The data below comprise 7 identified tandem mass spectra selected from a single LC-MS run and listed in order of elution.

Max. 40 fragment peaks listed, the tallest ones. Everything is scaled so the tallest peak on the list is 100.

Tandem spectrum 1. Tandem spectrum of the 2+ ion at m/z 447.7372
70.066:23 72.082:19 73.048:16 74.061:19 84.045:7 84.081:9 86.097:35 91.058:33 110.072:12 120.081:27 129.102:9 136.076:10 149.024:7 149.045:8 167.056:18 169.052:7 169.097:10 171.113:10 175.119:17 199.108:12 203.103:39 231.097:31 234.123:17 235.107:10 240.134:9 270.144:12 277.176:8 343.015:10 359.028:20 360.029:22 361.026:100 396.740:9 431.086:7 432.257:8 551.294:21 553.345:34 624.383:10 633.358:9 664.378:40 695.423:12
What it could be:
* TEINYVR, probability 95%
Interpreted peaks: 72.082 [immonium V] | 74.061 [a1+] | 84.045 [immonium E-H2O] | 86.097 [immonium L/I] | 136.076 [immonium Y] | 175.119 [y1+] | 203.103 [a2+] | 231.097 [b2+] | 551.294 [y4+] | 664.378 [y5+]

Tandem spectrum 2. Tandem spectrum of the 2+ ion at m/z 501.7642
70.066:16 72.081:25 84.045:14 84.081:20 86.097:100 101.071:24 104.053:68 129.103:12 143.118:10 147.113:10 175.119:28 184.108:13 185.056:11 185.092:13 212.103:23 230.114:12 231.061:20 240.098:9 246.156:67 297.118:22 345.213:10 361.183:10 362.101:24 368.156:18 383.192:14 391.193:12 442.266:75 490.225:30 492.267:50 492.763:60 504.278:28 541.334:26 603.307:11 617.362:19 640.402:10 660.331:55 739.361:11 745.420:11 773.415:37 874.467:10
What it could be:
* QTLGIEDAR, probability 99%
Interpreted peaks: 84.045 [immonium E-H2O] | 86.097 [immonium L/I] | 101.071 [a1+] | 175.119 [y1+] | 212.103 [b2-H2O+] | 230.114 [b2+] | 246.156 [y2+] | 361.183 [y3+] | 383.192 [b4-NH3+] | 490.225 [y4+] | 492.763 [precursor-H2O++] | 603.307 [y5+] | 660.331 [y6+] | 739.361 [b7-H2O+] | 773.415 [y7+] | 874.467 [y8+]
Another precursor seems to contribute: DDMVVPPTK (2+), giving 147.113 [y1+] | 231.061 [b2+] | 345.213 [y3+] | 362.101 [b3+] | 442.266 [y4+] | 541.334 [y5+] | 640.402 [y6+]

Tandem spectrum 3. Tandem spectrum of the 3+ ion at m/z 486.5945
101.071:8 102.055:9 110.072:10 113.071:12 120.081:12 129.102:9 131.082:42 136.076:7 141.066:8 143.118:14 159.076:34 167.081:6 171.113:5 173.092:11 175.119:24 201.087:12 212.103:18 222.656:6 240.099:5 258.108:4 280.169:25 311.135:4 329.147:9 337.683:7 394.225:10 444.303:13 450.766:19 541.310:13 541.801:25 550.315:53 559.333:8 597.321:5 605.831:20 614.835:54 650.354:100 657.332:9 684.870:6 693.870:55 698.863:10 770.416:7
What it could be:
* ASAEQALIDDRLR, probability 99%
Interpreted peaks: 101.071 [immonium Q] | 102.055 [immonium E] | 131.082 [a2+] | 141.066 [b2-H2O+] | 159.076 [b2+] | 173.092 [internal AE-CO] | 175.119 [y1+] | 201.087 [internal AE] | 212.103 [b3-H2O+] | 222.656 [y3++] | 240.099 [internal EQ-H2O] | 258.108 [internal EQ] | 280.169 [y4++] | 311.135 [internal AEQ-H2O] | 329.147 [internal AEQ] | 337.683 [y5++] | 394.225 [y6++] | 444.303 [y3+] | 450.766 [y7++] | 541.801 [y9-NH3++] | 550.315 [y9++] | 559.333 [y4+] | 605.831 [y10-H2O++] | 614.835 [y10++] | 650.354 [y11++] | 657.332 [y5-NH3+] | 684.870 [y12-H2O++] | 693.870 [y12++] | 770.416 [y6-NH3+]

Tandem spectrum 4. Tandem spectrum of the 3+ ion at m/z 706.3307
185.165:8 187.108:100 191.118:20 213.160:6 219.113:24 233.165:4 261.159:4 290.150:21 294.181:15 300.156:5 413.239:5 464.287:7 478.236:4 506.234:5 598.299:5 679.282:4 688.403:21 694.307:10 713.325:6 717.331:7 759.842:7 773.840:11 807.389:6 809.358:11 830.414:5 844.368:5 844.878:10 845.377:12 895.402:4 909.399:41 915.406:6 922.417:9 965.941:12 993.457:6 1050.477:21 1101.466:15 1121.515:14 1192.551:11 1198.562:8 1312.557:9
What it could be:
* FLAEHDMAGEPNPHAAEIPA, probability 99%
Interpreted peaks: 187.108 [y2+] | 233.165 [a2+] | 261.159 [b2+] | 506.234 [internal PHAAE] | 598.299 [b5+] | 713.325 [b6+] | 773.840 [b14++] | 809.358 [b15++] | 844.368 [b7+] | 844.878 [b16++] | 845.377 [b16++ isotope] | 909.399 [b17++] | 915.406 [b8+] | 965.941 [b18++] | 1101.466 [b10+] | 1312.557 [b12+]

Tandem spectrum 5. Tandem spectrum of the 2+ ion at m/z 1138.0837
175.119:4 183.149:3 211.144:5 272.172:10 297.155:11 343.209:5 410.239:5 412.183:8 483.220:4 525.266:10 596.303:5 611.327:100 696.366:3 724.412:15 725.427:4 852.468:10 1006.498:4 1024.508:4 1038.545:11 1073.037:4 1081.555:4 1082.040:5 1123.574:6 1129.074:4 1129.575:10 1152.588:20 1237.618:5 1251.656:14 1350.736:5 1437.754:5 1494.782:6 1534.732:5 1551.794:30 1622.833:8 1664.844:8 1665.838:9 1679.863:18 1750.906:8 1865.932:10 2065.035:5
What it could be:
* LPAQDAGAGGSVVNWQIPGNAPR, probability 99%
Interpreted peaks: 175.119 [y1+] | 183.149 [a2+] | 211.144 [b2+] | 272.172 [y2+] | 297.155 [internal PAQ] | 343.209 [y3+] | 410.239 [b4+] | 412.183 [internal PAQD] | 483.220 [internal PAQDA] | 525.266 [b5+] | 596.303 [b6+] | 611.327 [y6+] | 724.412 [y7+] | 852.468 [y8+] | 1006.498 [b12-H2O+] | 1024.508 [b12+] | 1038.545 [y9+] | 1073.037 [y22-NH3++] | 1081.555 [y22++] | 1123.574 [b13+] | 1129.074 [precursor-H2O++] | 1129.575 [precursor-NH3++] | 1152.588 [y10+] | 1237.618 [b14+] | 1251.656 [y11+] | 1350.736 [y12+] | 1437.754 [y13+] | 1494.782 [y14+] | 1534.732 [b16-NH3+] | 1551.794 [y15+] | 1622.833 [y16+] | 1664.844 [b17+] | 1665.838 [b17+ isotope] | 1679.863 [y17+] | 1750.906 [y18+] | 1865.932 [y19+] | 2065.035 [y21+]

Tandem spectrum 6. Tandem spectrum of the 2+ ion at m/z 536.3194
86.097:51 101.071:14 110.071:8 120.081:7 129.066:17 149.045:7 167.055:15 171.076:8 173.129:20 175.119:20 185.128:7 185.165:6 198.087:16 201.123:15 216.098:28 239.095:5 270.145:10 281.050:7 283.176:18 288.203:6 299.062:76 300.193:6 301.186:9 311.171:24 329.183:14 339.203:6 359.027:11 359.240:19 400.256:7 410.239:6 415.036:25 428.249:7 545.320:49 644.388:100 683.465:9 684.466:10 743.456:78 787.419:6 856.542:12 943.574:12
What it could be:
* GASLVVWAIR, probability 99%
Interpreted peaks: 86.097 [immonium L/I] | 101.071 [a2+] | 129.066 [b2+] | 173.129 [internal SL-CO] | 175.119 [y1+] | 185.128 [internal AI] | 198.087 [b3-H2O+] | 201.123 [internal SL] | 216.098 [b3+] | 288.203 [y2+] | 300.193 [internal SLV] | 301.186 [a4+] | 311.171 [b4-H2O+] | 329.183 [b4+] | 359.240 [y3+] | 400.256 [a5+] | 410.239 [b5-H2O+] | 428.249 [b5+] | 545.320 [y4+] | 644.388 [y5+] | 743.456 [y6+] | 856.542 [y7+] | 943.574 [y8+]

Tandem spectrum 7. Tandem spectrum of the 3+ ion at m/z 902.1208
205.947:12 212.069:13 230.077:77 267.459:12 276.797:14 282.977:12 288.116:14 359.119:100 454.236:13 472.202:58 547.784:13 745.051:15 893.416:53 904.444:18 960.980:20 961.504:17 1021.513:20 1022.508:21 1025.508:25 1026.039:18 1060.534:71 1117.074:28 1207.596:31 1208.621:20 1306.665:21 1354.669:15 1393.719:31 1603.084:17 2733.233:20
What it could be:
* NDEILAQLEDAVSVSVKPLDDMFR, probability 90%
Interpreted peaks: 212.069 [b2-H2O+] | 230.077 [b2+] | 359.119 [b3+] | 472.202 [b4+] | 893.416 [y7+] | 904.444 [y16++] | 960.980 [y17++] | 1021.513 [y8+] | 1022.508 [y8+ isotope] | 1060.534 [y19++] | 1117.074 [y20++] | 1207.596 [y10+] | 1306.665 [y11+] | 1393.719 [y12+]

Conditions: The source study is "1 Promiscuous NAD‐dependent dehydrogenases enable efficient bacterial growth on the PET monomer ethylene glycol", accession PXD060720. The biological material was derived from Paracoccus denitrificans SD1. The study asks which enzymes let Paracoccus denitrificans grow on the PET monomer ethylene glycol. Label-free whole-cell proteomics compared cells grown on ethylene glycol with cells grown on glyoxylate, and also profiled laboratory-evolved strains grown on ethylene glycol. Recorded for this sample: material: cells. The sample was digested using trypsin. MS/MS on Orbitrap Exploris 480, fragmentation by HCD.